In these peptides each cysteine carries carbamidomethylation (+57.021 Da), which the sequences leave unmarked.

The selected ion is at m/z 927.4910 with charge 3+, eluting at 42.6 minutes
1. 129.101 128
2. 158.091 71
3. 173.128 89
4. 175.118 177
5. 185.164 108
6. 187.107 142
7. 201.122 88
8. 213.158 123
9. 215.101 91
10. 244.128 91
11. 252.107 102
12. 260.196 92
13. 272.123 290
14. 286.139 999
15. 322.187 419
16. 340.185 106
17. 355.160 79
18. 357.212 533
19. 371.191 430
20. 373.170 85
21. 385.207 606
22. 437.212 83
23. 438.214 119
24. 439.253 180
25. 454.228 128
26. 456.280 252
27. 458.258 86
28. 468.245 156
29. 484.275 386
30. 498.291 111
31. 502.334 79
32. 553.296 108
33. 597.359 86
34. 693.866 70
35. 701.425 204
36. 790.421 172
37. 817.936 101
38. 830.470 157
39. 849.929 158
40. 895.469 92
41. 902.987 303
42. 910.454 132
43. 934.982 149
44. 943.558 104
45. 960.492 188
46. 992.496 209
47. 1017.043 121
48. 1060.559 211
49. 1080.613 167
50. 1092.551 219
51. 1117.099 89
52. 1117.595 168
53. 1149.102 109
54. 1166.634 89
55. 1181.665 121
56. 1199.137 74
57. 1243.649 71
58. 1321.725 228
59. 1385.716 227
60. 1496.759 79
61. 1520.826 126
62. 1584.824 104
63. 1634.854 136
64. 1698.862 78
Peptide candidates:
1. IGDVVLSIDGINAQGM(+15.99)THLEAQNKIK | 99%
Chemical formula: C119H202N34O40S
Calculated mass: 2779.4538 Da
Bonds covered: 16 of 25
Source protein: PDZ and LIM domain protein 5 (PDLIM5, Q96HC4)
Protein positions: 46-71
Taxon: Homo sapiens
Observed mass: 2779.451 Da
Peak labels: 260.20 (y2 +IK), 502.33 (y4 +NK), 701.43 (y6 +AQ), 830.47 (y7 +E), 943.56 (y8 +L), 1080.61 (y9 +H), 1181.67 (y10 +T), 1385.72 (y12 +GM(+15.99)), 1584.82 (y14 +AQ), 1698.86 (y15 +N), 849.93 (y15^2), 934.98 (y17^2 +GI), 992.50 (y18^2 +D), 1092.55 (y20^2 +SI), 1149.10 (y21^2 +L), 286.14 (b3 +IGD), 385.21 (b4 +V), 484.28 (b5 +V), 597.36 (b6 +L), 129.10 (y1-18), 1321.73 (y12-64), 1496.76 (y13-17), 1634.85 (y15-64), 817.94 (y15-64^2), 902.99 (y17-64^2), 960.49 (y18-64^2), 1060.56 (y20-64^2), 1117.10 (y21-64^2), 910.45 (b18-18^2), 357.21 (a4), 456.28 (a5), 173.13 (internal-LS-28), 185.16 (internal-VL-28), 187.11 (internal-DV-28), 201.12 (internal-LS), 213.16 (internal-VL), 215.10 (internal-DV), 272.12 (internal-GDV), 371.19 (internal-GDVV), 373.17 (internal-SIDG), 1117.60 (y21-64^2 isotope)

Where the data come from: Sample species: Homo sapiens. Experimental condition: clinical group: histologically normal; time: fetal; material: heart; extract: basic reversed-phase peptide fractionation; method: basic reversed-phase fractionation, LTQ Orbitrap Elite; fraction: 26. Enzymatic digestion was performed using trypsin. Ions fragmented via HCD.